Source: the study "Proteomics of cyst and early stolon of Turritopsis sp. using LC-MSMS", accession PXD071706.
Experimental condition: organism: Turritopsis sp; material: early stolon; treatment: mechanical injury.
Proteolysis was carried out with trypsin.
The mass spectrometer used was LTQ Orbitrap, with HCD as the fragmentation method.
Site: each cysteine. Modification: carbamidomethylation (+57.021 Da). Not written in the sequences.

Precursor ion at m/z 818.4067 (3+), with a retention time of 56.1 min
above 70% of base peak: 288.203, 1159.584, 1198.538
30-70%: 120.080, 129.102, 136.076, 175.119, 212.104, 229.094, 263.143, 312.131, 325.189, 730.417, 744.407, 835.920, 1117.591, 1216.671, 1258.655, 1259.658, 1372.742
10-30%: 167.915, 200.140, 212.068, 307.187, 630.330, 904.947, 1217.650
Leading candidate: NNTAMLTTFNEVNMKPIMDLR [0.90]
Mods: none
Precursor error: +2.9 ppm
Backbone bonds with an ion: 7 of 20
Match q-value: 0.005
Peak identities: 175.119 = y1 +R, 288.203 = y2 +L, 744.407 = y6, 1117.591 = y9 +NMK, 1216.671 = y10 +V, 904.947 = y15++, 229.094 = b2 +NN, 630.330 = y5-NH3, 212.068 = b2-NH3, 312.131 = b3-H2O, 120.080 = Imm-F